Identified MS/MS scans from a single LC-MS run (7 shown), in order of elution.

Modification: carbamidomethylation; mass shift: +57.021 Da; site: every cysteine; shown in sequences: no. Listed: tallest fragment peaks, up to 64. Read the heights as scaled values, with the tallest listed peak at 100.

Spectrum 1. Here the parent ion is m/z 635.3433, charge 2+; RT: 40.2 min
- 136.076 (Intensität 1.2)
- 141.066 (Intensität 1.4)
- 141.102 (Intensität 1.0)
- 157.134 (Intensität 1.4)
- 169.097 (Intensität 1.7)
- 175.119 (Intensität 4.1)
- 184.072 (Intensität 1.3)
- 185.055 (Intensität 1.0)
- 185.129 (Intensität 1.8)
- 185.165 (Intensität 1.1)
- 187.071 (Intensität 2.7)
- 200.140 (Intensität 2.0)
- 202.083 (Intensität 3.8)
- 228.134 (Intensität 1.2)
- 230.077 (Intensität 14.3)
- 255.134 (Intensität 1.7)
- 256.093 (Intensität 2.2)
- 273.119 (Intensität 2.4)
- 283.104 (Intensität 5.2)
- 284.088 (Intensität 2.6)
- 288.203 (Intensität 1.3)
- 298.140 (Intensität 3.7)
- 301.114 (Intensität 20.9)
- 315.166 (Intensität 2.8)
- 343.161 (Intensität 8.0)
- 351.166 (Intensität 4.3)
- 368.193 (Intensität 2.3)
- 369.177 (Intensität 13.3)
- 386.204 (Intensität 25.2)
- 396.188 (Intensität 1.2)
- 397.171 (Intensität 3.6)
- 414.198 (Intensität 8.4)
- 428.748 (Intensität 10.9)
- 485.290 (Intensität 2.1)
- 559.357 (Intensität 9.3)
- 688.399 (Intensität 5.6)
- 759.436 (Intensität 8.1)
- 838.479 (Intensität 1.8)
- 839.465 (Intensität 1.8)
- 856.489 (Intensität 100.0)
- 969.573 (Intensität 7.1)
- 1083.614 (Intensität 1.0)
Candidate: AN(deam)NLPAEGTLIR (confidence 98%)
Fragment annotation:
| m/z | ion |
|---|---|
| 141.102 | PA-28 internal |
| 169.097 | PA internal |
| 175.119 | y1 |
| 187.071 | b2 |
| 200.140 | NL-28 internal |
| 202.083 | N(deam)N-28 internal |
| 228.134 | NL internal |
| 230.077 | N(deam)N internal |
| 273.119 | a3 |
| 283.104 | b3-18 |
| 284.088 | b3-17 |
| 288.203 | y2 |
| 298.140 | PAE internal |
| 301.114 | b3 |
| 343.161 | N(deam)NL internal |
| 386.204 | a4 |
| 396.188 | b4-18 |
| 397.171 | b4-17 |
| 414.198 | b4 |
| 428.748 | y8^2+ |
| 485.290 | y9^2+ |
| 559.357 | y5 |
| 688.399 | y6 |
| 759.436 | y7 |
| 838.479 | y8-18 |
| 839.465 | y8-17 |
| 856.489 | y8 |
| 969.573 | y9 |
| 1083.614 | y10 |

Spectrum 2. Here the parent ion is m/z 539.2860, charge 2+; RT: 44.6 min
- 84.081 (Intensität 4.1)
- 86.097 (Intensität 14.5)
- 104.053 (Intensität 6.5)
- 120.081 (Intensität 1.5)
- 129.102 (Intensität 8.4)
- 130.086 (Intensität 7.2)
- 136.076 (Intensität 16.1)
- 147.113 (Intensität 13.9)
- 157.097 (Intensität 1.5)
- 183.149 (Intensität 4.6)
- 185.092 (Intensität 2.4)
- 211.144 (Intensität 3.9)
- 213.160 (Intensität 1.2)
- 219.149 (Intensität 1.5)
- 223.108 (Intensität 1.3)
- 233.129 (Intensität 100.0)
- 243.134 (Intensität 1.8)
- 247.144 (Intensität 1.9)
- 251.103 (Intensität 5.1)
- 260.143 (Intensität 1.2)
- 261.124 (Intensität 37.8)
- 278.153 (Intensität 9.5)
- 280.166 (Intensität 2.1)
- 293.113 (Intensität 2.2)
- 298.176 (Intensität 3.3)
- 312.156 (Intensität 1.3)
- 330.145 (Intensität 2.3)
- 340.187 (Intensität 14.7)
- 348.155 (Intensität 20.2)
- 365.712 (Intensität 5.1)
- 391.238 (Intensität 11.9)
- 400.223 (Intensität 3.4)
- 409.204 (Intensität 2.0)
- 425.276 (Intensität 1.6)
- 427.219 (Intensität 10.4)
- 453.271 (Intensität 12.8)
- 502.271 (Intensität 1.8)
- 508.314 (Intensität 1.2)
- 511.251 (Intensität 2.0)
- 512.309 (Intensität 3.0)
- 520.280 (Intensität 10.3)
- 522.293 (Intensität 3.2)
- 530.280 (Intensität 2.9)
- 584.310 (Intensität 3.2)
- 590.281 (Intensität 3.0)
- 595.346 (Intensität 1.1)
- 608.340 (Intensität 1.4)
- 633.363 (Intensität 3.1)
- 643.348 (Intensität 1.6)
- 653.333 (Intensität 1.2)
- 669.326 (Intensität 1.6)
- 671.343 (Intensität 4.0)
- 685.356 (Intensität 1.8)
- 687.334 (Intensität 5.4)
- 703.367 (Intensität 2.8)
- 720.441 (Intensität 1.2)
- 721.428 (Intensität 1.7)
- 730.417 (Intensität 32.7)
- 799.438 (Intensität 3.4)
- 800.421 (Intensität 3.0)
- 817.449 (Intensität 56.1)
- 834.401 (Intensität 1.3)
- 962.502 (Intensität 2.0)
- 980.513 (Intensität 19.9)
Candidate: PYSPIELMK (confidence 99%)
Fragment annotation:
| m/z | ion |
|---|---|
| 84.081 | immonium K-17 |
| 86.097 | immonium L/I |
| 104.053 | immonium M |
| 129.102 | y1-18 |
| 130.086 | y1-17 |
| 136.076 | immonium Y |
| 147.113 | y1 |
| 157.097 | SP-28 internal |
| 183.149 | PI-28 internal |
| 185.092 | SP internal |
| 211.144 | PI internal |
| 223.108 | YS-28 internal |
| 233.129 | a2 |
| 243.134 | IE internal |
| 251.103 | YS internal |
| 260.143 | y2-18 |
| 261.124 | b2 |
| 278.153 | y2 |
| 280.166 | SPI-18 internal |
| 298.176 | SPI internal |
| 330.145 | b3-18 |
| 340.187 | PIE internal |
| 348.155 | b3 |
| 365.712 | y6^2+ |
| 391.238 | y3 |
| 400.223 | y7-18^2+ |
| 427.219 | SPIE internal |
| 453.271 | PIEL internal |
| 502.271 | y4-18 |
| 520.280 | y4 |
| 530.280 | p-18^2+ |
| 584.310 | PIELM internal |
| 633.363 | y5 |
| 669.326 | b6-18 |
| 687.334 | b6 |
| 730.417 | y6 |
| 799.438 | y7-18 |
| 800.421 | b7 |
| 817.449 | y7 |
| 962.502 | y8-18 |
| 980.513 | y8 |

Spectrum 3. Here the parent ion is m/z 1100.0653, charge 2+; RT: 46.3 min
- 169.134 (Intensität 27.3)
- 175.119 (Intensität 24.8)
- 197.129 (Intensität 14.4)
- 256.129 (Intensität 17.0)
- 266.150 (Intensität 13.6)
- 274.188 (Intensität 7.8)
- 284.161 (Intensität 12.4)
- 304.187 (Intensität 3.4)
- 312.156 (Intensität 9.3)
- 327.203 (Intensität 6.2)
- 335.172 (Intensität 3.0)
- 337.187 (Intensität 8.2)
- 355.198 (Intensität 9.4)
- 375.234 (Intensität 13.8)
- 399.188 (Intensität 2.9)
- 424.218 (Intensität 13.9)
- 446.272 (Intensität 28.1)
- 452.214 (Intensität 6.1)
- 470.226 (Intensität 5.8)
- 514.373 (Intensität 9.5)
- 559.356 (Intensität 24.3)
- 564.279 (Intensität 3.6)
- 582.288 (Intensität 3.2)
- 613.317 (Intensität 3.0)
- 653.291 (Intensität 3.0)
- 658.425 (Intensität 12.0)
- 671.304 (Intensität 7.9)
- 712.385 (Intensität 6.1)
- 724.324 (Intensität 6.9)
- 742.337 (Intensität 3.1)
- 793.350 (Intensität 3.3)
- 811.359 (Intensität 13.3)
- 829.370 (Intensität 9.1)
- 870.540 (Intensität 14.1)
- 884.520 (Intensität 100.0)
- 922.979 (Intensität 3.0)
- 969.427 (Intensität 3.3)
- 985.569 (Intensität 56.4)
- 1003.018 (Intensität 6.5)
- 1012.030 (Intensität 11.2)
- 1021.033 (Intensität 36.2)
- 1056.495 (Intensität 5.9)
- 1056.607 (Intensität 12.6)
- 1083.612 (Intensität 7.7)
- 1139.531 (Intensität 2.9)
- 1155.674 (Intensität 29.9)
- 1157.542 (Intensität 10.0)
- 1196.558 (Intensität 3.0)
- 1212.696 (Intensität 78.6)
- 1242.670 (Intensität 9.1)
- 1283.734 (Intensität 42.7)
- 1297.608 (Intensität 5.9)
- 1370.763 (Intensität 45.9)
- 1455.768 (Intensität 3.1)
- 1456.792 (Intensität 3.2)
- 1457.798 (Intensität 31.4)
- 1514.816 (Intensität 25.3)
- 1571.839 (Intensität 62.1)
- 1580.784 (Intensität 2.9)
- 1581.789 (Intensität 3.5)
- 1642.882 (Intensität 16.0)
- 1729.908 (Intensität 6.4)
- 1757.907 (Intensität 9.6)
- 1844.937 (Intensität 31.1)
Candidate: SAPVS(fo)SAGGSSAGGLTPEVIATVR (confidence 90%)
Fragment annotation:
| m/z | ion |
|---|---|
| 169.134 | PV-28 internal |
| 175.119 | y1 |
| 197.129 | PV internal |
| 256.129 | b3 |
| 274.188 | y2 |
| 312.156 | PVS(fo) internal |
| 327.203 | a4 |
| 337.187 | b4-18 |
| 355.198 | b4 |
| 375.234 | y3 |
| 399.188 | PVS(fo)S internal |
| 446.272 | y4 |
| 452.214 | b5-18 |
| 470.226 | b5 |
| 559.356 | y5 |
| 658.425 | y6 |
| 724.324 | b9-18 |
| 742.337 | b9 |
| 811.359 | b10-18 |
| 829.370 | b10 |
| 884.520 | y8 |
| 922.979 | y20^2+ |
| 969.427 | b12-18 |
| 985.569 | y9 |
| 1012.030 | y22-18^2+ |
| 1021.033 | y22^2+ |
| 1155.674 | y11 |
| 1196.558 | b15-18 |
| 1212.696 | y12 |
| 1283.734 | y13 |
| 1297.608 | b16-18 |
| 1370.763 | y14 |
| 1457.798 | y15 |
| 1514.816 | y16 |
| 1571.839 | y17 |
| 1642.882 | y18 |
| 1729.908 | y19 |
| 1844.937 | y20 |

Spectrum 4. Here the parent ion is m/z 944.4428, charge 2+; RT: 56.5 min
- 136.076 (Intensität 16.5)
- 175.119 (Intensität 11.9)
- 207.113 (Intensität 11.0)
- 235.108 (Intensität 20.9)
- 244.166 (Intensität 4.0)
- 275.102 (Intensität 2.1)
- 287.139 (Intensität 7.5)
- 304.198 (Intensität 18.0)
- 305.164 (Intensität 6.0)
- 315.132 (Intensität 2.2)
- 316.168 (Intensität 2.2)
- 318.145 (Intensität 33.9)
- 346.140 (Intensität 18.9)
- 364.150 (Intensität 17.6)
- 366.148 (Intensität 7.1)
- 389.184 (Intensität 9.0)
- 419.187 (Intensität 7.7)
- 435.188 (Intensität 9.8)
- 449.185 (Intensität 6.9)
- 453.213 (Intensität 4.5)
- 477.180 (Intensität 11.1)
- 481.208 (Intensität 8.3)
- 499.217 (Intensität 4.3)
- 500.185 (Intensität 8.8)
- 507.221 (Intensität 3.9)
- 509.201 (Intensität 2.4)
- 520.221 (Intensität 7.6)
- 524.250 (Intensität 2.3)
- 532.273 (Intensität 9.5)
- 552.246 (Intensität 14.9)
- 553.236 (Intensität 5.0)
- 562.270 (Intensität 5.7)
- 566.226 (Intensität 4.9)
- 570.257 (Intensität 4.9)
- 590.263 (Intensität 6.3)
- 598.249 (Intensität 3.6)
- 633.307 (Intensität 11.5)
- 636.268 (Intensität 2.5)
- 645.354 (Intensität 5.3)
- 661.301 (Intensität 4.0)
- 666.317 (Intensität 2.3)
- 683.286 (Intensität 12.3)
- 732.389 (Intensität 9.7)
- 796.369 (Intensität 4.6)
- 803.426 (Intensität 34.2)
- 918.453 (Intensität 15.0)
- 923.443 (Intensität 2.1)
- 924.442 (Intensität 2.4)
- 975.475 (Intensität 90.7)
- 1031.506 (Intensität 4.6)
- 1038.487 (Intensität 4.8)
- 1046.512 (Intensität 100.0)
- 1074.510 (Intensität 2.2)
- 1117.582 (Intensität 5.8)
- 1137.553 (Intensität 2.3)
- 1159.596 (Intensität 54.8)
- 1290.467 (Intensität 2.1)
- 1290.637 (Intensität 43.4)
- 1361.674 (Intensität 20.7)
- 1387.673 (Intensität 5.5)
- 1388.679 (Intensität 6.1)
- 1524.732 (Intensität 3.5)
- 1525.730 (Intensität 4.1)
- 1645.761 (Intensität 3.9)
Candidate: YAT(fo)YAMLAGDASILDER (confidence 85%)
Fragment annotation:
| m/z | ion |
|---|---|
| 136.076 | immonium Y |
| 175.119 | y1 |
| 207.113 | a2 |
| 235.108 | b2 |
| 315.132 | AGDA internal |
| 316.168 | AML internal |
| 346.140 | b3-18 |
| 364.150 | b3 |
| 366.148 | YAM internal |
| 419.187 | y3 |
| 435.188 | AT(fo)YA internal |
| 509.201 | b4-18 |
| 532.273 | y4 |
| 570.257 | a5 |
| 598.249 | b5 |
| 645.354 | y5 |
| 732.389 | y6 |
| 803.426 | y7 |
| 918.453 | y8 |
| 975.475 | y9 |
| 1046.512 | y10 |
| 1159.596 | y11 |
| 1290.637 | y12 |
| 1361.674 | y13 |
| 1524.732 | y14 |
| 1525.730 | y14 M+1 |

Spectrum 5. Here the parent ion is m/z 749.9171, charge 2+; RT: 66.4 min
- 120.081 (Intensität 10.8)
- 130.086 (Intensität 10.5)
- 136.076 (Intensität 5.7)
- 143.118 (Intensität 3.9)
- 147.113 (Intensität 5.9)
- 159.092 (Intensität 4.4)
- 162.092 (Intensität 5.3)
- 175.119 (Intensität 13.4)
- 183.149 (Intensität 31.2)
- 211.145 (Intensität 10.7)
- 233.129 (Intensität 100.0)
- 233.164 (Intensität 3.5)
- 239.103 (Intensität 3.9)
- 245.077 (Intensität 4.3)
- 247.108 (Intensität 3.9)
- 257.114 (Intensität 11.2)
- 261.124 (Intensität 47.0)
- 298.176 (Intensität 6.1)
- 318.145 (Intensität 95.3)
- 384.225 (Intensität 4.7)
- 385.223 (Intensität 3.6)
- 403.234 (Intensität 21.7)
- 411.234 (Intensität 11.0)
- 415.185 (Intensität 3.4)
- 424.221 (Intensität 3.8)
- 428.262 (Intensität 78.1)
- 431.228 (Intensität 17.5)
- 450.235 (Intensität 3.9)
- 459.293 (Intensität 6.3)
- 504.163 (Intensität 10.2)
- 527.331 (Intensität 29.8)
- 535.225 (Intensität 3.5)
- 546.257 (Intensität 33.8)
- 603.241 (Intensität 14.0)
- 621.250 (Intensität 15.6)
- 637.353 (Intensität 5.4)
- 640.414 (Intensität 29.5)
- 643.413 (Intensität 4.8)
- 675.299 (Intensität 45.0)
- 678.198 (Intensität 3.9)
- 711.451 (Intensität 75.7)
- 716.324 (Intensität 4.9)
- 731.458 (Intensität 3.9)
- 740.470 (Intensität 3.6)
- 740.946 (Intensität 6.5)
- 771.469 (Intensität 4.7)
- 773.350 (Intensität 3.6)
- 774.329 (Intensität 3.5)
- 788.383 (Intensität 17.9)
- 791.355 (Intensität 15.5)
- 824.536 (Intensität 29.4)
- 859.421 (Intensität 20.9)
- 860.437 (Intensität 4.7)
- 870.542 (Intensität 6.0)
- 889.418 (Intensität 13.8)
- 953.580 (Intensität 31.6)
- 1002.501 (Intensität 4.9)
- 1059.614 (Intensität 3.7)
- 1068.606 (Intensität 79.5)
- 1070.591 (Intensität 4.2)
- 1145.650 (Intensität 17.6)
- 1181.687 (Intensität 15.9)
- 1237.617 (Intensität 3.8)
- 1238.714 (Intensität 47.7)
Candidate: (+26)-AYGIDEIALVPGVR (confidence 90%)
Fragment annotation:
| m/z | ion |
|---|---|
| 136.076 | immonium Y |
| 175.119 | y1 |
| 233.129 | a2 |
| 245.077 | DE internal |
| 261.124 | b2 |
| 318.145 | b3 |
| 403.234 | a4 |
| 411.234 | y4-17 |
| 415.185 | GIDE internal |
| 428.262 | y4 |
| 431.228 | b4 |
| 527.331 | y5 |
| 546.257 | b5 |
| 640.414 | y6 |
| 675.299 | b6 |
| 711.451 | y7 |
| 788.383 | b7 |
| 824.536 | y8 |
| 859.421 | b8 |
| 953.580 | y9 |
| 1068.606 | y10 |
| 1181.687 | y11 |
| 1238.714 | y12 |

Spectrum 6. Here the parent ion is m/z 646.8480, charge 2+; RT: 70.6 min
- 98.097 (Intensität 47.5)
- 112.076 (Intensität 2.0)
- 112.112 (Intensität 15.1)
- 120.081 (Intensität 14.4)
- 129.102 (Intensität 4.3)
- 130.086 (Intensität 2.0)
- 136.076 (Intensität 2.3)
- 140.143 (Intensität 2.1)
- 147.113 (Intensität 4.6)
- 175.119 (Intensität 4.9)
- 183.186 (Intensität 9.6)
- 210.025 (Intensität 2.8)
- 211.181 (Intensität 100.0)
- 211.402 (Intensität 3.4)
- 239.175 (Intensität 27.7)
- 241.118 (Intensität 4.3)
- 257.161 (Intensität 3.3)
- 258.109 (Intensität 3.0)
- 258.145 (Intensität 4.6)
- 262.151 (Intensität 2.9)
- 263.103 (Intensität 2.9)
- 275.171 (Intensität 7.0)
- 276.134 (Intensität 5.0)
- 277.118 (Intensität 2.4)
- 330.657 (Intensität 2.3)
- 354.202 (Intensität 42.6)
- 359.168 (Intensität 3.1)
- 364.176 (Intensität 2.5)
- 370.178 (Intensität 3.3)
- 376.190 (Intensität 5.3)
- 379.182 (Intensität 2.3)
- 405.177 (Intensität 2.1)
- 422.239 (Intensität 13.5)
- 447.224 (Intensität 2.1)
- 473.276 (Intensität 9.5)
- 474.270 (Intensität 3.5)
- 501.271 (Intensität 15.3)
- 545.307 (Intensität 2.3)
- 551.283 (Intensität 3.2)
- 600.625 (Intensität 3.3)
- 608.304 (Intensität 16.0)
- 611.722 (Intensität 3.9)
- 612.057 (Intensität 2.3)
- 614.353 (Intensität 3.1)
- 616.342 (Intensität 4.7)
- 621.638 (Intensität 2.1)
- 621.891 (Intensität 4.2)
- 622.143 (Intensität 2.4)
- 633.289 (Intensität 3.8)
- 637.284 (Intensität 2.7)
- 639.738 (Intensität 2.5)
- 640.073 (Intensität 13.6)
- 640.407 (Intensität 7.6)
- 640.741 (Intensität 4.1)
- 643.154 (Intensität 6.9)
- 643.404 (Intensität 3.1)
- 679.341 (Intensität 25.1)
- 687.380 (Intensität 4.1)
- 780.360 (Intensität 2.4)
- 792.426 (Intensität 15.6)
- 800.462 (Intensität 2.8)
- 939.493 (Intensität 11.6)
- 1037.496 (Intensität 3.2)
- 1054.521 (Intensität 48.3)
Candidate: (+26)-IVDFLAGEFQK (confidence 85%)
Fragment annotation:
| m/z | ion |
|---|---|
| 112.112 | a1 |
| 120.081 | immonium F |
| 129.102 | y1-18 |
| 130.086 | y1-17 |
| 147.113 | y1 |
| 211.181 | a2 |
| 239.175 | b2 |
| 257.161 | y2-18 |
| 258.109 | AGE internal |
| 258.145 | y2-17 |
| 263.103 | DF internal |
| 275.171 | y2 |
| 276.134 | FQ internal |
| 277.118 | EF internal |
| 354.202 | b3 |
| 405.177 | EFQ internal |
| 422.239 | y3 |
| 447.224 | DFLA internal |
| 473.276 | a4 |
| 501.271 | b4 |
| 551.283 | y4 |
| 608.304 | y5 |
| 614.353 | b5 |
| 679.341 | y6 |
| 792.426 | y7 |
| 939.493 | y8 |
| 1037.496 | y9-17 |
| 1054.521 | y9 |

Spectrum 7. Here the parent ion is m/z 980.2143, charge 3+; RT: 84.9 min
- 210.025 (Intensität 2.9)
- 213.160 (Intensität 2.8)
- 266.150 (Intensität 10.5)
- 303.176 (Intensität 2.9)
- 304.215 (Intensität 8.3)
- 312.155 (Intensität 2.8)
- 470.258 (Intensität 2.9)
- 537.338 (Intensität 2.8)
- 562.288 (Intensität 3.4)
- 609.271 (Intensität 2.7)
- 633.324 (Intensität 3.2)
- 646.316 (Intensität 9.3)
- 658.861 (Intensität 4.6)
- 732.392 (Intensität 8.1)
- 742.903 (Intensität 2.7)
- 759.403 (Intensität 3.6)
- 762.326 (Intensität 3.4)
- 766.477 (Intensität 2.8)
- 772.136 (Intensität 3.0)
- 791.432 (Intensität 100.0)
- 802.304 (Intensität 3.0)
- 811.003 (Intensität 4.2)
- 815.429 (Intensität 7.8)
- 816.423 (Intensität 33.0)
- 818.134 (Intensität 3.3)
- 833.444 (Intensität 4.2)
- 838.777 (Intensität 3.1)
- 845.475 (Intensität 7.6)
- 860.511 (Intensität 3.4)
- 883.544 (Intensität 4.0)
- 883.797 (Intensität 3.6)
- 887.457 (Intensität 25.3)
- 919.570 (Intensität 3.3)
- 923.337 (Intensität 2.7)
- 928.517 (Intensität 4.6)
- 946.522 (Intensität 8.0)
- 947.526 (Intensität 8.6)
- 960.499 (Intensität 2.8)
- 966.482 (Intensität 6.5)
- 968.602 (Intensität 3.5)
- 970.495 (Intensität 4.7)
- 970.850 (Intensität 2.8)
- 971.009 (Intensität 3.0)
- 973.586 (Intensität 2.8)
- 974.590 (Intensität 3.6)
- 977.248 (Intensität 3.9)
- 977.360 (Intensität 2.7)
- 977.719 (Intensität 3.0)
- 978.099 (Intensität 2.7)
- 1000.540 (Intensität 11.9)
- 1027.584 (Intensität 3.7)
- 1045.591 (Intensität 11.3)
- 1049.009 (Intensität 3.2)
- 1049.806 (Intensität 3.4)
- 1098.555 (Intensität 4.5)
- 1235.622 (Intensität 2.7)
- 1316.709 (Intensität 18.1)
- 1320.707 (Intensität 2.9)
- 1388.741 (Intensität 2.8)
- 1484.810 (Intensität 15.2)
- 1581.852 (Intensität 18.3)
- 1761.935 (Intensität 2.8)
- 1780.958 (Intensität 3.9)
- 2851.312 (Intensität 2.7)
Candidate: TVIGLADYLVLPTPPAPMDLTALIDTVK with an M+1 precursor (confidence 90%)
Fragment annotation:
| m/z | ion |
|---|---|
| 213.160 | VI internal |
| 266.150 | PPA internal |
| 537.338 | b6-18 |
| 609.271 | PPAPMD internal |
| 658.861 | y12^2+ |
| 742.903 | y14^2+ |
| 791.432 | y15^2+ |
| 815.429 | b8-18 |
| 833.444 | b8 |
| 860.511 | y8 |
| 928.517 | b9-18 |
| 946.522 | b9 |
| 947.526 | b9 M+1 |
| 973.586 | y9 |
| 974.590 | y9 M+1 |
| 1027.584 | b10-18 |
| 1045.591 | b10 |
| 1316.709 | y12 |
| 1484.810 | y14 |
| 1581.852 | y15 |
| 1761.935 | y17-18 |

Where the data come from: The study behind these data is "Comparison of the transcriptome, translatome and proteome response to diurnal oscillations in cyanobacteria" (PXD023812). Derived from Synechocystis sp. PCC 6803 substr. GT-I. The sample: strain: PCC 6803 substrain GT-I; material: cells; medium: BG-11; setting: turbidostat photobioreactor, artificial day-night light regime, 7% CO2. For digestion, trypsin was used. Instrument = Q Exactive HF; fragmentation = HCD.